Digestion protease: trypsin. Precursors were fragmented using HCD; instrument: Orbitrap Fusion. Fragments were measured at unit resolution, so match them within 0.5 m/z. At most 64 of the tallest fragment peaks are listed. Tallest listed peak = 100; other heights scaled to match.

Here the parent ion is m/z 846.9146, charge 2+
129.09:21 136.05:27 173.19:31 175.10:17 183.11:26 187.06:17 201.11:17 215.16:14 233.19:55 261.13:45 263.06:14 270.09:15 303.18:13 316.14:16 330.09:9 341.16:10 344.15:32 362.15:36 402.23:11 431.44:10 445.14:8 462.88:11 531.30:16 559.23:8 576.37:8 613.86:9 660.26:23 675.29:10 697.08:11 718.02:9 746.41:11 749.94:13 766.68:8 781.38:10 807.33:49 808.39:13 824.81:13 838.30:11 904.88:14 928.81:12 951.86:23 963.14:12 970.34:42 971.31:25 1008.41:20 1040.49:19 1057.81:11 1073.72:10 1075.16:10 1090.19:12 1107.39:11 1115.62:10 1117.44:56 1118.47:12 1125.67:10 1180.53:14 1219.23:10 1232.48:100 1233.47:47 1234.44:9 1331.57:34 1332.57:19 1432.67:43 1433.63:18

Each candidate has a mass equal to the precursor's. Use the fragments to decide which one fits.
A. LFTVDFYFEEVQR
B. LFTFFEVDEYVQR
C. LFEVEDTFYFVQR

A - LFTVDFYFEEVQR.

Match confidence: firm, 99%
Identified fragments:
136.05	imm(Y)
175.10	y1
233.19	a2
261.13	b2
303.18	y2
344.15	b3-H2O
362.15	b3
402.23	y3
531.30	y4
559.23	y8^2 or b5-NH3
576.37	b5
660.26	y5
807.33	y6
808.39	y6 13C
970.34	y7
971.31	y7 13C
1117.44	y8
1118.47	y8 13C
1232.48	y9
1233.47	y9 13C
1331.57	y10
1332.57	y10 13C
1432.67	y11
1433.63	y11 13C